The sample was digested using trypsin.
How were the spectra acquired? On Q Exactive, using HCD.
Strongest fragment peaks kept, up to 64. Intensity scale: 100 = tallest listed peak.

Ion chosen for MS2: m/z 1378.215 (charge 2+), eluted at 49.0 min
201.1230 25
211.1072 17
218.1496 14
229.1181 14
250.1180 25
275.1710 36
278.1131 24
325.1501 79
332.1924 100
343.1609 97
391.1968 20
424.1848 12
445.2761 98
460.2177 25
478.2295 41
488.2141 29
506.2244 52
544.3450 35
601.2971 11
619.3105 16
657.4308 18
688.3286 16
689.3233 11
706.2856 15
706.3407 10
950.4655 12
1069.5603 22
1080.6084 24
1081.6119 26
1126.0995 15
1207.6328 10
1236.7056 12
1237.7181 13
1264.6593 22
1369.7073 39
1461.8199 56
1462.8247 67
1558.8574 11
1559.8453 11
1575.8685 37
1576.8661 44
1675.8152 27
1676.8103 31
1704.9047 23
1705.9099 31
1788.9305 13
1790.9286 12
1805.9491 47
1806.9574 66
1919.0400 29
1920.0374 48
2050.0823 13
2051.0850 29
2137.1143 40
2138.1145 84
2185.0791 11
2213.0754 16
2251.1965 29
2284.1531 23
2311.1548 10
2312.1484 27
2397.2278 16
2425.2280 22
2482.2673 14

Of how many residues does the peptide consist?
Length: 24 residues.

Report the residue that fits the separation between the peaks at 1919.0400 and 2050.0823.
The residue matching the gap of 131.0423 is methionine (M), residue mass 131.0405.

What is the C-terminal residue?
Lysine (K)

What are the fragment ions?
y2 +AK (218.1496) | y3 +G (275.1710) | y4 +G (332.1924) | y5 +L (445.2761) | y6 +V (544.3450) | y7 +L (657.4308) | y10 +PYY (1080.6084) | y11 +R (1236.7056) | y13 +PQ (1461.8199) | y14 +N (1575.8685) | y15 +E (1704.9047) | y16 +T (1805.9491) | y17 +L (1919.0400) | y18 +M (2050.0823) | y19 +S (2137.1143) | b2 +EV (229.1181) | b3 +N (343.1609) | b4 +Y (506.2244) | b5 +L (619.3105) | b6 +S (706.3407) | b8 +ML (950.4655) | b14 (1675.8152) | b19 (2311.1548) | y16-NH3 (1788.9305) | b2-H2O (211.1072) | b3-H2O (325.1501) | b4-H2O (488.2141) | b5-H2O (601.2971) | b6-H2O (688.3286) | a2 (201.1230) | a4 (478.2295) | precursor-NH3++ (1369.7073) | internal NY-CO (250.1180) | internal NY (278.1131) | internal NYL (391.1968) | internal PYY (424.1848) | y10 13C (1081.6119) | y11 13C (1237.7181) | y13 13C (1462.8247) | y14 13C (1576.8661) | b14 13C (1676.8103) | y15 13C (1705.9099) | y16 13C (1806.9574) | y17 13C (1920.0374) | y18 13C (2051.0850) | y19 13C (2138.1145) | b19 13C (2312.1484)

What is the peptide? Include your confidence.
EVNYLSMLTENPQRPYYLVLGGAK
Confidence: firm
Close rivals: -

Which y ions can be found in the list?
y2, y3, y4, y5, y6, y7, y10, y11, y13, y14, y15, y16, y17, y18 and y19.

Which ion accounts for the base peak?
The signal at m/z 332.1924 corresponds to y4, namely the last 4 residues (GGAK), charge 1+.

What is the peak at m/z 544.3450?
The m/z 544.3450 peak is y6, meaning the last 6 residues (VLGGAK), charge 1+.

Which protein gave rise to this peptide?
Phosphoglycerate kinase (pgk, B5Y8I0, Coprothermobacter proteolyticus), residues 175 to 198.